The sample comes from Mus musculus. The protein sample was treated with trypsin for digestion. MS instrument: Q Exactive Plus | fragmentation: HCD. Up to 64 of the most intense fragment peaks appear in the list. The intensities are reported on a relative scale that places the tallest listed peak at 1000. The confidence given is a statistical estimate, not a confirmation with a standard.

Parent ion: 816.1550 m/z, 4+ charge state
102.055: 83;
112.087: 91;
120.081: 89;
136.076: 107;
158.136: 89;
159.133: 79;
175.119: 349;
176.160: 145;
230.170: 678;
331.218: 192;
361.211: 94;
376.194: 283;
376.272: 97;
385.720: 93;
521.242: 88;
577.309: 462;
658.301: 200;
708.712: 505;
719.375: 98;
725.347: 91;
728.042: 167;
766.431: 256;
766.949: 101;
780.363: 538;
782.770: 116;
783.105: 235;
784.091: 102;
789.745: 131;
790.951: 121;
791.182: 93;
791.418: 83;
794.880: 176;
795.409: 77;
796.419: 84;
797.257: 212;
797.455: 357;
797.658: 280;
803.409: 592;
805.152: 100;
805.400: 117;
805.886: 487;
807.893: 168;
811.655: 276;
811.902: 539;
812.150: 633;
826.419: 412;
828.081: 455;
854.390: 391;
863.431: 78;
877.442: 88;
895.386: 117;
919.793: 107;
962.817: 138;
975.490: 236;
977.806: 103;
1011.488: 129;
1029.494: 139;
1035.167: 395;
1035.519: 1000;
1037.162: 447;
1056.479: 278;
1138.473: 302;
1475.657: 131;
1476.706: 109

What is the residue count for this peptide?
21 residues.

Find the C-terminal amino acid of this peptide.
Arginine, i.e. R.

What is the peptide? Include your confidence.
  [+229.1629]-TFC[+57.0215]SEPEK[+229.1629]VDK[+229.1629]DNEDFQESNR [99%]

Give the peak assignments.
* 230.170 = whole tag
* 812.150 = precursor-17^4 M+1
* 803.409 = y16^3
* 811.902 = precursor-17^4
* 780.363 = y6
* 708.712 = b12^3
* 805.886 = y11^2
* 828.081 = b15^3
* 826.419 = b10^2
* 854.390 = b5
* 175.119 = y1
* 1138.473 = y9
* 376.194 = y3
* 811.655 = precursor-18^4
* 331.218 = b1
* 728.042 = y14^3
* 962.817 = b18^3
* 789.745 = b14^3
* 895.386 = y7
* 919.793 = b17^3
* 977.806 = y20^3
* 719.375 = b8^2
* 112.087 = R-17 immonium
* 725.347 = b4
* 120.081 = F immonium
* 102.055 = E immonium

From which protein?
Ceruloplasmin (Cp, Q61147), residues 237 to 257.